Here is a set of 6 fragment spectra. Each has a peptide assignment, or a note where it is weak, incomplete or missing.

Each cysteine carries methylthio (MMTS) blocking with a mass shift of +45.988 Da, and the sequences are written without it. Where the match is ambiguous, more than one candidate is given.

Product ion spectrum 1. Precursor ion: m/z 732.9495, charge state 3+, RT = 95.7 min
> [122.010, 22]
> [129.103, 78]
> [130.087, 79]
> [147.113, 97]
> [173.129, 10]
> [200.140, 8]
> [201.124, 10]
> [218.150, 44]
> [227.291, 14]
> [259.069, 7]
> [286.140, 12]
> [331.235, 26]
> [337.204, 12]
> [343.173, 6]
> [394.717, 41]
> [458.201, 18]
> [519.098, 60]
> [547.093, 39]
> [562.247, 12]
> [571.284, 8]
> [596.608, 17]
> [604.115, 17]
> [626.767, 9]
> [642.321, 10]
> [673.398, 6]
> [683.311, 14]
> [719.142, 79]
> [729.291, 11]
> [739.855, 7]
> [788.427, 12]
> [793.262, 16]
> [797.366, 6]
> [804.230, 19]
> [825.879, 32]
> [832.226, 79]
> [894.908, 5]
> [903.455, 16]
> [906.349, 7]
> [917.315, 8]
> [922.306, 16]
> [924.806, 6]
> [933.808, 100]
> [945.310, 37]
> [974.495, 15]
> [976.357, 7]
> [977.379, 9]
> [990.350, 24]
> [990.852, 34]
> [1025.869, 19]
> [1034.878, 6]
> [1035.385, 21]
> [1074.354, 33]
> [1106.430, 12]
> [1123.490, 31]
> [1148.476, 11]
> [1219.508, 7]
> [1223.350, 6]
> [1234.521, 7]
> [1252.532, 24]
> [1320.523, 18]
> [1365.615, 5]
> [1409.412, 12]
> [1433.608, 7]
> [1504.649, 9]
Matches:
#1 (pyro)-ECCHGDLLECADDRADLAK 75%
#2 another sequence or form 25%
Fragment assignments: y_1-H2O 129.103, y_1-NH3 130.087, y_1 147.113, y_2-H2O 200.140, y_2-NH3 201.124, y_2 218.150, int(GDL) 286.140, y_3 331.235, y_6++ 337.204, int(DRA) 343.173, y_7++ 394.717, int(ADDR) 458.201, a_4 519.098, b_4 547.093, y_10++ 562.247, y_16+++ 596.608, b_5 604.115, y_11++ 626.767, y_6 673.398, y_12++ 683.311, b_6 719.142, y_13++ 739.855, y_7 788.427, y_14++ 797.366, a_7 804.230, y_15++ 825.879, b_7 832.226, y_8 903.455, a_8 917.315, b_16-H2O++ 924.806, b_16++ 933.808, b_8 945.310, y_9 974.495, b_17++ 990.350, b_17++ M+1 990.852, b_18++ 1025.869, b_9 1074.354, y_10 1123.490, b_10 1223.350, y_11-H2O 1234.521, y_11 1252.532, y_12 1365.615, b_12 1409.412

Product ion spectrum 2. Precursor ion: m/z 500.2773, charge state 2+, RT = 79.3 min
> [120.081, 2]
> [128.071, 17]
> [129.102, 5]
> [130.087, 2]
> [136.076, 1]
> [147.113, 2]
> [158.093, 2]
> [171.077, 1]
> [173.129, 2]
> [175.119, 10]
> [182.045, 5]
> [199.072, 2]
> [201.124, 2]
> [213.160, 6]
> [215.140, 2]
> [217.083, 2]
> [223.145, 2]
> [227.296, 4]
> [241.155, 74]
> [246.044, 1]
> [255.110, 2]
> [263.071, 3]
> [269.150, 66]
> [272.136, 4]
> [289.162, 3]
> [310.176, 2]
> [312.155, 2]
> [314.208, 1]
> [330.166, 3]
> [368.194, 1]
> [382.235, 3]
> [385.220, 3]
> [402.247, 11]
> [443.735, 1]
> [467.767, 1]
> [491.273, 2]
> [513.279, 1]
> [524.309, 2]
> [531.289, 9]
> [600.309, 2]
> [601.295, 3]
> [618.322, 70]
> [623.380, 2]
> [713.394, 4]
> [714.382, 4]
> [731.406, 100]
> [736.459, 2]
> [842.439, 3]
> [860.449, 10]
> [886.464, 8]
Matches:
#1 (+26)-IEISELNR 80%
#2 another sequence or form 20%
Fragment assignments: y_1-NH3 158.093, int(IS-CO) 173.129, y_1 175.119, int(SE-H2O) 199.072, int(IS) 201.124, int(SE) 217.083, a_2 241.155, b_2 269.150, y_2-NH3 272.136, y_2 289.162, int(EIS-H2O) 312.155, int(EIS) 330.166, b_3 382.235, y_3-NH3 385.220, y_3 402.247, p-H2O++ 491.273, y_4-H2O 513.279, y_4 531.289, y_5-H2O 600.309, y_5-NH3 601.295, y_5 618.322, y_6-H2O 713.394, y_6-NH3 714.382, y_6 731.406, y_7-H2O 842.439, y_7 860.449

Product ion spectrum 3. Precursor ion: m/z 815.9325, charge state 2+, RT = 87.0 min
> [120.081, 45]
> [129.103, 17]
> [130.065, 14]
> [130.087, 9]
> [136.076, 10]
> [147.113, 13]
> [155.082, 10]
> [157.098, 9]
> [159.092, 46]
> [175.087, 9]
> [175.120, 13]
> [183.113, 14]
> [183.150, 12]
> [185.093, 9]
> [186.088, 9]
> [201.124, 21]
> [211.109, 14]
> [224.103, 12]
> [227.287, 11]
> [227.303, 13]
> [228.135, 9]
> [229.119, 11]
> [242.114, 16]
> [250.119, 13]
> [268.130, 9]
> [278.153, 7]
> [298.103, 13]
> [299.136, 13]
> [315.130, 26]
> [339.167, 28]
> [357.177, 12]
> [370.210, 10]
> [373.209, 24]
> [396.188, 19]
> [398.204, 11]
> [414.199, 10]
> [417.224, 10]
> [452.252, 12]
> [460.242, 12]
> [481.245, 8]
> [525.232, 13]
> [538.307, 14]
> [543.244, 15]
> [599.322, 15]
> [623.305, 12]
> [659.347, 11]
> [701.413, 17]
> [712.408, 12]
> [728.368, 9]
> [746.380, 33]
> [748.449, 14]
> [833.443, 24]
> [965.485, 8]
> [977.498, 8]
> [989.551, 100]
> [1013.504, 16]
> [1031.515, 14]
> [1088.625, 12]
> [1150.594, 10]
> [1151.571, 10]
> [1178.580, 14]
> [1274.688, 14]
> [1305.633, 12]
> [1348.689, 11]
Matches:
#1 Q(deam)VQGEVPGSPIFIMK 98%
Modifications: deamidation on Q1
Intensity explained: 47%
Cleavages seen: 9 of 14
Order taken from the database: Q1-V2, P7-S9, P10-I11, F12-I13
Fragment assignments: F immonium 120.081, y_1-H2O 129.103, y_1-NH3 130.087, y_1 147.113, a_2 201.124, b_2-H2O 211.109, int(PGS-H2O) 224.103, b_2 229.119, int(PGS) 242.114, y_2 278.153, int(QGE) 315.130, b_3-H2O 339.167, b_3 357.177, b_4-H2O 396.188, b_4 414.199, int(PGSPI) 452.252, b_5-H2O 525.232, y_4 538.307, b_5 543.244, int(PGSPIF) 599.322, y_6 748.449, y_9 989.551, y_10 1088.625, y_12 1274.688

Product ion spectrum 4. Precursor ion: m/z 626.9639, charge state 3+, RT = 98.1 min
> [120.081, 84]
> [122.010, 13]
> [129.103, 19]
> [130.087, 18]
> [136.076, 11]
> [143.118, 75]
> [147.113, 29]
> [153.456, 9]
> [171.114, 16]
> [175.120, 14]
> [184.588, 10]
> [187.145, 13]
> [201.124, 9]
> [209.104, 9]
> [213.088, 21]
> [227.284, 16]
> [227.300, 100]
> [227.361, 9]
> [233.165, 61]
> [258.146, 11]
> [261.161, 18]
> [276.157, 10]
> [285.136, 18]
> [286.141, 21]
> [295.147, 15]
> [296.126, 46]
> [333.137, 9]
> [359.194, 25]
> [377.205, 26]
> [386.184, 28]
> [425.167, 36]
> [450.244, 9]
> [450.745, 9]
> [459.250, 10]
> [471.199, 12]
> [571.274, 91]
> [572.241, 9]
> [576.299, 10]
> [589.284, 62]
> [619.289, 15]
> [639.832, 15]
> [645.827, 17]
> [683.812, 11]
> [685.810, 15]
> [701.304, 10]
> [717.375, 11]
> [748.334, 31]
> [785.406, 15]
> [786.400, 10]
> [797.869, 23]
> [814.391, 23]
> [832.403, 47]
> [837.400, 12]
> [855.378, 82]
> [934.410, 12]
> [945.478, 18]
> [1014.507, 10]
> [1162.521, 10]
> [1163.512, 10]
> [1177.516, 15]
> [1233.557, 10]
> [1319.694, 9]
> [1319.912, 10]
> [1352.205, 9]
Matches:
#1 LFTFHADICT(-h2o)LPDTEK 65%
#2 LFTFHADICTLPD(-h2o)TEK 10%
#3 LFTFHADICTLPDT(-h2o)EK 10%
Same sequence; the site is what is uncertain.
Fragment assignments, assuming the first: F immonium 120.081, y_1-H2O 129.103, y_1-NH3 130.087, y_1 147.113, int(HA) 209.104, int(PD) 213.088, a_2 233.165, y_2-H2O 258.146, b_2 261.161, y_2 276.157, int(FH) 285.136, y_5-H2O++ 286.141, y_5++ 295.147, b_6++ 359.194, y_3 377.205, int(TFH) 386.184, int(FHAD) 471.199, y_5-H2O 571.274, y_5 589.284, y_12++ 685.810, b_6 717.375, y_7 785.406, b_7-H2O 814.391, b_7 832.403, y_8 934.410, b_8 945.478, y_10 1162.521, b_10 1177.516, y_11 1233.557

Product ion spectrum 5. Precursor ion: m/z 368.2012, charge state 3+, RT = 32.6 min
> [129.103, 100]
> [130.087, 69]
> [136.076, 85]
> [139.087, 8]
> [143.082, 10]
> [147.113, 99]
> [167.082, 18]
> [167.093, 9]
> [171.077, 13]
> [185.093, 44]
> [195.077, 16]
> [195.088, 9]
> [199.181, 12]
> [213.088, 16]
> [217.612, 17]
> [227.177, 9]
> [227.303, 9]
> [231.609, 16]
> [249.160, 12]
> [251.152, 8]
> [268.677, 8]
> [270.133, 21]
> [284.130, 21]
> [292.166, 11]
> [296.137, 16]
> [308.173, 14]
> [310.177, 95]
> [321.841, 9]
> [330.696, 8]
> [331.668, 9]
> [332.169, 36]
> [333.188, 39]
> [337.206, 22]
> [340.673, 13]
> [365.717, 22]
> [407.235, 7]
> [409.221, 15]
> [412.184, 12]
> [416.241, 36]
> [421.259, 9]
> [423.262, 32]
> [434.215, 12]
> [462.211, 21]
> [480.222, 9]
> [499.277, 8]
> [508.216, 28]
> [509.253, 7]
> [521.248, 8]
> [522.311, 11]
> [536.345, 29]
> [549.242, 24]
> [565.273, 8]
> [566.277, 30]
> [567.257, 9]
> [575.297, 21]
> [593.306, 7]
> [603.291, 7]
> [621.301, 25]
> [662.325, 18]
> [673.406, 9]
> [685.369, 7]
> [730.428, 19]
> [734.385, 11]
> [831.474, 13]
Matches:
#1 ST(-h2o)TTGHLIYK 45%
#2 S(-h2o)TTTGHLIYK 30%
#3 STT(-h2o)TGHLIYK 10%
Same sequence; the site is what is uncertain.
Fragment assignments, assuming the first: y_1-H2O 129.103, y_1-NH3 130.087, Y immonium 136.076, a_2 143.082, y_1 147.113, int(T(-h2o)T-H2O) 167.082, int(GH-CO) 167.093, b_2 171.077, int(T(-h2o)T) 185.093, int(GH) 195.088, int(LI-CO) 199.181, int(LI) 227.177, int(HL) 251.152, y_4++ 268.677, b_6++ 284.130, y_2-H2O 292.166, int(TGH) 296.137, int(GHL) 308.173, y_2 310.177, b_7-H2O++ 331.668, y_5++ 337.206, b_7++ 340.673, y_6++ 365.717, y_7-H2O++ 407.235, int(TGHL) 409.221, b_5-H2O 412.184, y_7++ 416.241, int(GHLI) 421.259, y_3 423.262, y_9-H2O++ 499.277, y_4 536.345, b_6-H2O 549.242, b_6 567.257, b_7-H2O 662.325, y_5 673.406, y_6 730.428, y_7 831.474

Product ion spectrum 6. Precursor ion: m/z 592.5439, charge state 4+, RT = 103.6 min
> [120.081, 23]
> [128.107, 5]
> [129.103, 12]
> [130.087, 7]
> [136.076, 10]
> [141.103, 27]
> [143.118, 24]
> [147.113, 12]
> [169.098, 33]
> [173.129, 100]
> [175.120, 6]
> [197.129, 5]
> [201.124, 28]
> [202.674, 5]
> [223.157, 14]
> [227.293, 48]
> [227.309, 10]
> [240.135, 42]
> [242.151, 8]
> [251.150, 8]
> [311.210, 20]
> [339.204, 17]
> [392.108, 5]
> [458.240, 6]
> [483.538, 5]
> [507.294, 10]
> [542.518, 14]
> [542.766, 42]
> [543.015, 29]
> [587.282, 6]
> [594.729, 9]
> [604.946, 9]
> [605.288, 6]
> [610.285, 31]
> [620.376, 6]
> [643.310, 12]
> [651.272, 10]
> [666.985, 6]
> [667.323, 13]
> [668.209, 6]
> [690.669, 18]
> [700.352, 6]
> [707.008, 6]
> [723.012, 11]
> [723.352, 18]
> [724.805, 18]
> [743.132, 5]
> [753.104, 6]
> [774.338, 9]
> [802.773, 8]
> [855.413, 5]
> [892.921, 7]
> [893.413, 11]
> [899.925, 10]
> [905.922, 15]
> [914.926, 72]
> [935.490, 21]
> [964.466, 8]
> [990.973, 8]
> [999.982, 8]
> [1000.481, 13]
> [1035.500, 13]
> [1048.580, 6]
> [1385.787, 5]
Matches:
#1 TVPAAVPAIVFLSGGQSEEEATR, carrying a calcium ion in place of two protons (+37.947 Da) at an undetermined site 90%
Fragment assignments: F immonium 120.081, a_2 173.129, y_1 175.120, b_2 201.124, int(PAA) 240.135, int(AAV) 242.151, int(VPAA) 339.204, y_4-H2O 458.240, int(PAAVPA) 507.294, y_21++++ 542.518, y_5-H2O 587.282, y_11++ 594.729, y_5 605.288, y_12++ 651.272, y_13++ 724.805, y_14++ 774.338, y_17-H2O++ 905.922, y_17++ 914.926, y_18++ 964.466, y_19-H2O++ 990.973, y_19++ 999.982, y_19++ M+1 1000.481, y_20++ 1035.500

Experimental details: The biological source of the sample is Arabidopsis thaliana. Conditions of this sample: strain: Col-0; material: seedlings, 7-day-old; extract: streptavidin pull-down of biotinylated proteins, on-bead trypsin digest. Cleavage enzyme: trypsin. Mass spectrometer: Orbitrap Exploris 480. Fragmentation method: HCD.